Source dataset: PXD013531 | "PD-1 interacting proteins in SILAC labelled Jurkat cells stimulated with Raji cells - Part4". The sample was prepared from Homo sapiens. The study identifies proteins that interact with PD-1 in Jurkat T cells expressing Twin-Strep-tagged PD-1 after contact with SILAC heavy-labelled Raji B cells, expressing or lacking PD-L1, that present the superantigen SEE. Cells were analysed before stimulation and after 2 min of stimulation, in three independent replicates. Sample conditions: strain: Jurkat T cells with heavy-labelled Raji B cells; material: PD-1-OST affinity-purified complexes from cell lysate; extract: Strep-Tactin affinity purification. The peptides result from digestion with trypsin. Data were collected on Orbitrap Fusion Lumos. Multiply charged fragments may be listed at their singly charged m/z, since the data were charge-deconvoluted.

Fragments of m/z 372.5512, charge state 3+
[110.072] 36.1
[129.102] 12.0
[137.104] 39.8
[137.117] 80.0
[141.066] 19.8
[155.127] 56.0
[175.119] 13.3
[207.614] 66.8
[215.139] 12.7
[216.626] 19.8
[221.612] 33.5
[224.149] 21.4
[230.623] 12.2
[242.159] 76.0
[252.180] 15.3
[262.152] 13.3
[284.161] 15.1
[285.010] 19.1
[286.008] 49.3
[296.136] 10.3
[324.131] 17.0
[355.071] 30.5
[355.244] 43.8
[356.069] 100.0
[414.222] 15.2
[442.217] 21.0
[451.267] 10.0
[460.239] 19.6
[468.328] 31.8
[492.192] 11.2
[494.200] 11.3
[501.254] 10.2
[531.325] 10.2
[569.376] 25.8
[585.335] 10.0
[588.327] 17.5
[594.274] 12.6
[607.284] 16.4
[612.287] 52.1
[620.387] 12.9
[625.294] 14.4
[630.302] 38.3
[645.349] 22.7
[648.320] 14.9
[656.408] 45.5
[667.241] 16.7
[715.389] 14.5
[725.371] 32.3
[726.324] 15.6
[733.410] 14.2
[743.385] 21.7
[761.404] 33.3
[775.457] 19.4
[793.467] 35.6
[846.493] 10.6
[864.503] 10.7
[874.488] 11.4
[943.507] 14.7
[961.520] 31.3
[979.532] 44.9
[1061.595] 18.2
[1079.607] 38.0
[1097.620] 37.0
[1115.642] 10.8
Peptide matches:
1. K(+8.01)DAHSTLLSK(+8.01), probability 99%
Modifications: a heavy SILAC label on K1 and a heavy SILAC label on K10
Theoretical neutral mass: 1114.6317 Da
Precursor error: +0.0 ppm
Backbone bonds with an ion: 9 of 9
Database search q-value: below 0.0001
Protein's organism: Homo sapiens
Fragment assignments:
110.072	Imm-H
137.117	y1-18
155.127	y1
224.149	a2
230.623	b4^2
242.159	y2
296.136	int(AHS)
324.131	int(DAH)
355.244	y3
460.239	b4
468.328	y4
569.376	y5
648.320	b6
656.408	y6
733.410	a7
761.404	b7
775.457	y7-18
793.467	y7
846.493	y8-18
864.503	y8
874.488	b8
943.507	b9-18
961.520	b9
979.532	y9
1115.642	prec